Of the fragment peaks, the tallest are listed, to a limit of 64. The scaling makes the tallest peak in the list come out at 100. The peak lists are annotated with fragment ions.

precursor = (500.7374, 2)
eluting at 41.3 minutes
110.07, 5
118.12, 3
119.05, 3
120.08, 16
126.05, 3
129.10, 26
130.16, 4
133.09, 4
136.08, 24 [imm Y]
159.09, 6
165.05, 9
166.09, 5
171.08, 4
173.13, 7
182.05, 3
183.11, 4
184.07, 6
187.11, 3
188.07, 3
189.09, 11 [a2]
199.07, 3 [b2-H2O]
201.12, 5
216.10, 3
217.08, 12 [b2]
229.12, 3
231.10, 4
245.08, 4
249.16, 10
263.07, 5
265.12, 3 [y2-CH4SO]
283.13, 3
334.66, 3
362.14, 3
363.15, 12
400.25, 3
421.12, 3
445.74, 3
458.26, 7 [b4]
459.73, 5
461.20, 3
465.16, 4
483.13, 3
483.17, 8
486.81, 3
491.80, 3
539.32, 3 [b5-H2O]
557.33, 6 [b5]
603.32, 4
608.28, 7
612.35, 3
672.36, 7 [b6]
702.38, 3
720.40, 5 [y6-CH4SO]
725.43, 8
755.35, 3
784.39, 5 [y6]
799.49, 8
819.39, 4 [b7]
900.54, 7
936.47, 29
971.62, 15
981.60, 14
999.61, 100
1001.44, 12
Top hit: SEKIVDM[+15.9949]Y (prob. 99%)
PTMs: oxidation on M7 | Chemical formula: C43H69N9O16S | Monoisotopic mass: 999.4583 Da | Share of listed intensity explained: 18% | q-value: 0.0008 | Source protein: Myosin-11 (MYH11, P35749) | Protein positions: 135-142 | Order not fixed by the main ion series: S1-E2, K3-I4

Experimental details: Sample: Homo sapiens. Conditions of this sample: material: primary tumor tissue (large intestine); clinical group: colorectal adenocarcinoma; extract: HLA class I peptides (W6/32 immunoprecipitation). The samples were not digested with a protease. Note that the instrument was Orbitrap Ascend.